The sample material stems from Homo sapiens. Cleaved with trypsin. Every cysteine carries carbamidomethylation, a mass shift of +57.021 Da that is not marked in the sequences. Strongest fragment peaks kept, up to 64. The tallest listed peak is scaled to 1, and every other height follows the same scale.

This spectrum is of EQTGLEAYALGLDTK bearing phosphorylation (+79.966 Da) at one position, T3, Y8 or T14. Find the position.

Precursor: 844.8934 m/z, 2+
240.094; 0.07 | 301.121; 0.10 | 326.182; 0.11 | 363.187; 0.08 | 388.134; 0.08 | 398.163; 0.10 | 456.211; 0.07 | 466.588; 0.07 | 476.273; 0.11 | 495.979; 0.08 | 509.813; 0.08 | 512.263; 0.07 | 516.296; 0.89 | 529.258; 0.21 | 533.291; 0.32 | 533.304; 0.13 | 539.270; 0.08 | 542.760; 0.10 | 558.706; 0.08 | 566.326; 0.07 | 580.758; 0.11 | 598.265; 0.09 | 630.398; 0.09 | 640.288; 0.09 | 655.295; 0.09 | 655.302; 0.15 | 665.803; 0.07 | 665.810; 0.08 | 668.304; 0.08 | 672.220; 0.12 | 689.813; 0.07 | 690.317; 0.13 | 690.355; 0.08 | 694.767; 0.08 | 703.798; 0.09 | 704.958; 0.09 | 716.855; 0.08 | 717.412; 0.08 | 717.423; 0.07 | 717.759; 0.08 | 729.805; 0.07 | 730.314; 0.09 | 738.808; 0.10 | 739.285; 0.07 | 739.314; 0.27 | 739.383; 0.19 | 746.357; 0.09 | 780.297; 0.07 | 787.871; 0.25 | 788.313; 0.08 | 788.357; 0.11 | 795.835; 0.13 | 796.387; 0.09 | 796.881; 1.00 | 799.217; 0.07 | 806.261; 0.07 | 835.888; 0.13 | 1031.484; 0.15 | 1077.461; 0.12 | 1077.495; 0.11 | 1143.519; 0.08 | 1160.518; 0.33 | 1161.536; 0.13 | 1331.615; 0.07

On the basis of b5 at 529.258, y9 at 1031.484 and y10 at 1160.518, the site that fits is Y8, not T3. Placement on Y8 fits y3 at 363.187, y4 at 476.273 and y5 at 533.291; placement on T14 does not. Assigned site Y8: EQTGLEAY[Phospho]ALGLDTK.

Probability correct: 99%
Fragment ions: 240.094 b2-H2O, 363.187 y3, 398.163 b4-H2O, 476.273 y4, 529.258 b5, 533.291 y5, 580.758 y10²⁺, 640.288 b6-H2O, 665.810 y12²⁺, 717.412 y7, 835.888 precursor-H2O²⁺, 1031.484 y9, 1143.519 y10-NH3, 1160.518 y10